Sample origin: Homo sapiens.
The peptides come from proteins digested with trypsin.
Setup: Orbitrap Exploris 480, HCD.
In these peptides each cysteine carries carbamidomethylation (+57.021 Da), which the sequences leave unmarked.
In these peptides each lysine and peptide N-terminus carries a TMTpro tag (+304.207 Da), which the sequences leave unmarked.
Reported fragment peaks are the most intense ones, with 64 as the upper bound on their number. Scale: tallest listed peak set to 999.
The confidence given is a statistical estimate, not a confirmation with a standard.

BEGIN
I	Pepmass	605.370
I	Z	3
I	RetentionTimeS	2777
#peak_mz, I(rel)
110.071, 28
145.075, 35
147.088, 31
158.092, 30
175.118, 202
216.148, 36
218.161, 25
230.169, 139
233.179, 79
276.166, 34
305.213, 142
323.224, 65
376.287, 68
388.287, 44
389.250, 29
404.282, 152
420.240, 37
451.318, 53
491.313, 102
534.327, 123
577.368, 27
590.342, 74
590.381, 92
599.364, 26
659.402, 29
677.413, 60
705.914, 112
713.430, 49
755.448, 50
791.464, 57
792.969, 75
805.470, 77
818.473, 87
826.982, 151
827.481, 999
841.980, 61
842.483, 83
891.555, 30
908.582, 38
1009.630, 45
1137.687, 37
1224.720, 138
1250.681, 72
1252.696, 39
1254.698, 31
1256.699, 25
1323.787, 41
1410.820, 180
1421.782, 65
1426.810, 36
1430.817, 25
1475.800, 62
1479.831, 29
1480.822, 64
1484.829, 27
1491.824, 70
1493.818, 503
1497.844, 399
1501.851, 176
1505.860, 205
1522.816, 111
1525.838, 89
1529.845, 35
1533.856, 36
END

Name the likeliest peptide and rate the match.
* VSVSQTSKLTR, probability 99%

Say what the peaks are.
y1 at 175.12; y10 at 1410.82; b1 at 404.28; intact tag at 305.21; y8 at 1224.72; y10^2 at 705.91; b2 at 491.31; b3 at 590.38; b5 at 805.47; a1 at 376.29; b4 at 677.41; b8^2 at 713.43; y6 at 1009.63; y9 at 1323.79; y5 at 908.58; y7 at 1137.69; y2 at 276.17; y1-17 at 158.09; y5-17 at 891.56; b4-18 at 659.40; y3 at 389.25; prec-18^3 at 599.36